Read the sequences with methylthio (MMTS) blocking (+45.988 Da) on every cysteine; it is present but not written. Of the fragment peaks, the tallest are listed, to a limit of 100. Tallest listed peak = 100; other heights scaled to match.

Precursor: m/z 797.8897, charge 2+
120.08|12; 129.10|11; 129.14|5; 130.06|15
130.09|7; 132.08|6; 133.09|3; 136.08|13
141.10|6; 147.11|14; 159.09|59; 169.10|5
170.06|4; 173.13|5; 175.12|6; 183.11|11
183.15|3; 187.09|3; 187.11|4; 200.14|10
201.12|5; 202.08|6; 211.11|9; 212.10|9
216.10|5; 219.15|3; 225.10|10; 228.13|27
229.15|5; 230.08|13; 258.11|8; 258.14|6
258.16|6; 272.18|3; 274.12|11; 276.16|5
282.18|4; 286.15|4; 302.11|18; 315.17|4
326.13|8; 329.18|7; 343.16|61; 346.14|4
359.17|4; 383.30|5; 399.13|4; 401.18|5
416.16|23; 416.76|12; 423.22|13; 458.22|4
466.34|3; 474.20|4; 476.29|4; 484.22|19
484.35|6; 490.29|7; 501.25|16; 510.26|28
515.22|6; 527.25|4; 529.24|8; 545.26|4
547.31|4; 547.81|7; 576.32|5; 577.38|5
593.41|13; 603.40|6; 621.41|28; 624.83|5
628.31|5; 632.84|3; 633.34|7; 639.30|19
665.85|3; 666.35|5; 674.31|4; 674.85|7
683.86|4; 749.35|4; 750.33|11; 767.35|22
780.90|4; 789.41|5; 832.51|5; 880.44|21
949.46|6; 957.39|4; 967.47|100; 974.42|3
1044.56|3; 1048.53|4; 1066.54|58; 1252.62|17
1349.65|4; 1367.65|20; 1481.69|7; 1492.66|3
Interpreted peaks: 967.47 [y8]; 343.16 [b3]; 159.09 [immonium W]; 1066.54 [y9]; 510.26 [y4]; 228.13 [b2]; 416.16 [internal-NDW]; 767.35 [y6]; 880.44 [y7]; 1367.65 [y11]; 639.30 [y5]; 302.11 [internal-DW]; 1252.62 [y10]; 501.25 [a4]; 147.11 [y1]; 423.22 [y3]; 230.08 [internal-ND]; 120.08 [immonium F]; 129.10 [y1-H2O]; 750.33 [y6-NH3]; 183.11 [internal-SL-H2O]; 274.12 [internal-DW-CO]; 200.14 [a2]; 211.11 [b2-NH3]; 326.13 [b3-NH3]; 529.24 [b4]; 258.11 [internal-QE]; 1481.69 [y12]; 329.18 [internal-SLQ]; 130.09 [y1-NH3]; 202.08 [internal-ND-CO]; 949.46 [y8-H2O]; 258.16 [internal-WV-CO]; 258.14 [y2-H2O]; 515.22 [internal-NDWV]; 401.18 [internal-DWV]; 173.13 [internal-SL-CO]; 628.31 [b5]; 276.16 [y2]; 169.10 [internal-VS-H2O]; 201.12 [internal-SL]; 286.15 [internal-WV]; 1048.53 [y9-H2O]; 187.11 [internal-VS]; 1349.65 [y11-H2O]; 749.35 [y6-H2O]; 458.22 [internal-SLQE]; 315.17 [a3]
Proposed peptide: INDWVSLQESFEK (very strong, 99%)
Modified residues: none
Explained intensity: 70%
Cleavages seen: 12 of 12
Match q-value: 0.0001
Neutral mass: 1593.765 Da
Stretches of unproven order: none

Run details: The sample derives from Marchantia polymorpha. enzyme=trypsin. The spectra come from Orbitrap Exploris 480, and fragmentation was by HCD.